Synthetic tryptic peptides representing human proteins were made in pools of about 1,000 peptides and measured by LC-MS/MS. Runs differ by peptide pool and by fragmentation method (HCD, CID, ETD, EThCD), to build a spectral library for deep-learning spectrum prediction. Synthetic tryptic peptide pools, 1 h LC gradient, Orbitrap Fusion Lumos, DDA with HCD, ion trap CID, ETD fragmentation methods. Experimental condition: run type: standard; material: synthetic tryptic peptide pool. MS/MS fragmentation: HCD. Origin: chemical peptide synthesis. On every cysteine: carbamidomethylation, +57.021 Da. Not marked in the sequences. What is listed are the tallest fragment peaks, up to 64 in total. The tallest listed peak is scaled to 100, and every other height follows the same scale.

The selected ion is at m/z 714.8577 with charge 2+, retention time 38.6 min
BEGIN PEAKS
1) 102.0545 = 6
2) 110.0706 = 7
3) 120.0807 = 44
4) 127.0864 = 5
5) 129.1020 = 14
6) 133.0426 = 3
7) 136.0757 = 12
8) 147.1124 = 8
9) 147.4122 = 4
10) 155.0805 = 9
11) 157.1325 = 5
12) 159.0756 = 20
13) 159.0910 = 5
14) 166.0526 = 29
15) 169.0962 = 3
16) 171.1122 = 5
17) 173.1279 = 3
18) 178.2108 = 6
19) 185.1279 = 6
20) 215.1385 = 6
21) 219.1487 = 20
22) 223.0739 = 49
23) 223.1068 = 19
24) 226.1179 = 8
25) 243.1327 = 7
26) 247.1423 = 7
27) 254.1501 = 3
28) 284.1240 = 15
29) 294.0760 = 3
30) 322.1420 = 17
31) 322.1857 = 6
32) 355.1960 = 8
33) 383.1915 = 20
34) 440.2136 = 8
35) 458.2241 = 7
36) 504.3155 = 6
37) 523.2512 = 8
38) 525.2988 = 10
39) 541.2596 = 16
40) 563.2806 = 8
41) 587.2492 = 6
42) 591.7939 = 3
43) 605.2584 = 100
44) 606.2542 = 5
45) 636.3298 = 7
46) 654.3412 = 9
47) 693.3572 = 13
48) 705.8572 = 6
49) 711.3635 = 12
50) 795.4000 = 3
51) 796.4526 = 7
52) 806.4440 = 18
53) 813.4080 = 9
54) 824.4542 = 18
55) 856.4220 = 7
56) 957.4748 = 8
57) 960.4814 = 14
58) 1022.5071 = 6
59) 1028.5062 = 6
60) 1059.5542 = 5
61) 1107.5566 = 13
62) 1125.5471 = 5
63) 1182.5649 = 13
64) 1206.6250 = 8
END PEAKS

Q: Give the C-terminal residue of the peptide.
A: Methionine, M.

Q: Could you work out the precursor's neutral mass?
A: Using (m/z − 1.00728) × 2, the mass is 1427.701 Da.

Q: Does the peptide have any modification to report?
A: Yep: oxidation on M15.

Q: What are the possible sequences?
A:
1) IGETGPVGLPGEVGM(+15.99) 99%

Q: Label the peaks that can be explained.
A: 102.0545 (E immonium), 127.0864 (GP-28 internal), 155.0805 (GP internal), 159.0756 (y2-64), 166.0526 (y1), 171.1122 (b2), 223.0739 (y2), 254.1501 (GPV internal), 284.1240 (PGE internal), 322.1420 (y3), 355.1960 (TGPV internal), 383.1915 (b4-18), 440.2136 (b5-18), 458.2241 (b5), 541.2596 (y6-64), 587.2492 (y6-18), 605.2584 (y6), 606.2542 (y6 isotope), 636.3298 (b7-18), 654.3412 (b7), 693.3572 (b8-18), 711.3635 (b8), 796.4526 (a9), 806.4440 (b9-18), 824.4542 (b9), 856.4220 (y9-18), 1028.5062 (y11), 1107.5566 (b12), 1206.6250 (b13)

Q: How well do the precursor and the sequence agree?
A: m/z (calc) = 714.8556; error = +2.9 ppm.

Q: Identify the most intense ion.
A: At m/z 605.2584 the ion is y6, which denotes the last 6 residues (PGEVGM), charge 1+.

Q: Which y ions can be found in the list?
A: y1, y2, y3, y6 and y11.

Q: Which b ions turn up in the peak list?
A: b2, b5, b7, b8, b9, b12 and b13.